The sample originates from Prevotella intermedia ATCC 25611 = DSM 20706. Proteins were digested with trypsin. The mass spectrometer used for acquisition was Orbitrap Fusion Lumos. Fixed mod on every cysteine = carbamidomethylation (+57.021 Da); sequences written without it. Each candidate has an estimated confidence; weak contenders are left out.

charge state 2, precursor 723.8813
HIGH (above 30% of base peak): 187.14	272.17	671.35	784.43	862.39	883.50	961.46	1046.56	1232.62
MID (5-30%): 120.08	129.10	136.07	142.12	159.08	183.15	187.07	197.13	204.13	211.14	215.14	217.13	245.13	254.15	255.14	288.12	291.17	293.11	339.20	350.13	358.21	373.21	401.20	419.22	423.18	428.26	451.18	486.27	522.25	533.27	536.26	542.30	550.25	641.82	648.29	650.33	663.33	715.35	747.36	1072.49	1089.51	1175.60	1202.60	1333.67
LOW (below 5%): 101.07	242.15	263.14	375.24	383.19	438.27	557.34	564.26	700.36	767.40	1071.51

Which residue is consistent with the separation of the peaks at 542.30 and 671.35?
gap=129.05; residue=glutamate (E); residue mass=129.04

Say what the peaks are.
136.07 → Imm-Y
159.08 → internal TG
187.07 → internal GE
187.14 → a2
197.13 → b2-H2O
215.14 → b2
254.15 → b3-H2O
255.14 → y2-NH3
263.14 → internal YV
272.17 → y2
288.12 → internal TGE
293.11 → internal EY
350.13 → internal GEY
373.21 → a4
383.19 → b4-H2O
401.20 → b4
428.26 → y4
451.18 → internal TGEY
542.30 → y5
564.26 → b5
663.33 → b6
671.35 → y6
767.40 → y7-NH3
784.43 → y7
883.50 → y8
1046.56 → y9
1232.62 → y11
1333.67 → y12

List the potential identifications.
ITGEYVLENGVPR
Probability correct: 0.99
Other contenders: none in contention
Another precursor seems to contribute: FPLQVDVDNQSGK/2 at m/z 723.86, with y2 204.13, b2 245.13, y3 291.17, b3 358.21, y4 419.22, b4 486.27, y5 533.27, y6 648.29, b6 700.36, y7 747.36, y8 862.39, y9 961.46, y10 1089.51, y11 1202.60